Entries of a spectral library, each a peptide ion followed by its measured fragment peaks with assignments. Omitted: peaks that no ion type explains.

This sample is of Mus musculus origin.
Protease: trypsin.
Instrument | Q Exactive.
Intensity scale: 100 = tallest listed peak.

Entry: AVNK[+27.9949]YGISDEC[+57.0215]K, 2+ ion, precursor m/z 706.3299
143.118, 37 a2
147.112, 4 y1
171.113, 20 b2
271.139, 44 int. NK[+27.9949]
285.154, 10 b3
307.144, 36 y2
418.174, 11 y3-H2O
434.200, 6 int. NK[+27.9949]Y
436.186, 7 y3
441.245, 20 b4
638.245, 55 y5
808.350, 100 y7
971.413, 93 y8
1127.502, 19 y9
1241.544, 25 y10
Estimated confidence: 90%

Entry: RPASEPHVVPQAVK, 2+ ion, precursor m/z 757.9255
226.118, 24 int. PQ
297.155, 27 int. PQA
317.218, 6 y3
388.196, 10 b7^2
396.224, 29 int. VPQA
437.730, 10 b8^2
487.266, 9 b9^2
541.271, 8 b5
542.330, 89 y5
635.336, 11 b12^2
635.840, 12 b12^2 13C
641.396, 9 y6
684.875, 8 b13^2
748.922, 9 precursor-H2O^2
846.461, 9 a8
874.450, 34 b8
945.526, 60 a9
973.520, 100 b9
Estimated confidence: 99%

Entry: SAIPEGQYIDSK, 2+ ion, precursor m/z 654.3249
131.081, 7 a2
159.076, 10 b2
199.107, 13 int. PE-CO
227.102, 14 int. PE
234.144, 39 y2
349.171, 16 y3
518.746, 56 y9^2
810.396, 49 y7
939.439, 33 y8
1036.494, 100 y9
Estimated confidence: 99%